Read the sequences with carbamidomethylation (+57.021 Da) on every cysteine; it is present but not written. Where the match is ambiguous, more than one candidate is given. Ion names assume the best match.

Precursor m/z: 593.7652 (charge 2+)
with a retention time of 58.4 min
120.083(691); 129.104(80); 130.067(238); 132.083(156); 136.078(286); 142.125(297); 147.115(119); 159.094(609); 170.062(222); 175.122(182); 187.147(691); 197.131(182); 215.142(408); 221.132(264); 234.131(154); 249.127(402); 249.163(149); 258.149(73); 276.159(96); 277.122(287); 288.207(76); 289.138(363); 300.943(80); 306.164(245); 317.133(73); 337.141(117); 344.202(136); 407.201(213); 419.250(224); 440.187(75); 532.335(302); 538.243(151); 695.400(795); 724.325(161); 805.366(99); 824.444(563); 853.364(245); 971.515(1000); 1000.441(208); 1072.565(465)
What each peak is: 120.08 (imm. F), 159.09 (imm. W), 853.36 (y6), 306.16 (a2), 407.20 (y3), 1000.44 (y7), 724.33 (y5), 538.24 (y4), 147.12 (y1), 276.16 (y2), 129.10 (y1-H2O), 258.15 (y2-H2O)
Best hit: WFEWMMEK
Estimated probability: 99%
Modified residues: none
Formula: C57H75N11O13S2
Calculated mass: 1185.4987 Da
Precursor error: +14.4 ppm
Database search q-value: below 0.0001
Order taken from the database: none
Looks chimeric with: ITFEYIMLR [z=2] - 175.12 (y1), 215.14 (b2), 288.21 (y2), 419.25 (y3), 532.34 (y4), 695.40 (y5), 824.44 (y6), 971.52 (y7), 1072.57 (y8)

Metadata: The sample: material: bacterial cells; medium: meat simulation medium; time: exponential growth phase. Cleaved with trypsin. The measurements used Q Exactive HF-X as the mass spectrometer and HCD for fragmentation.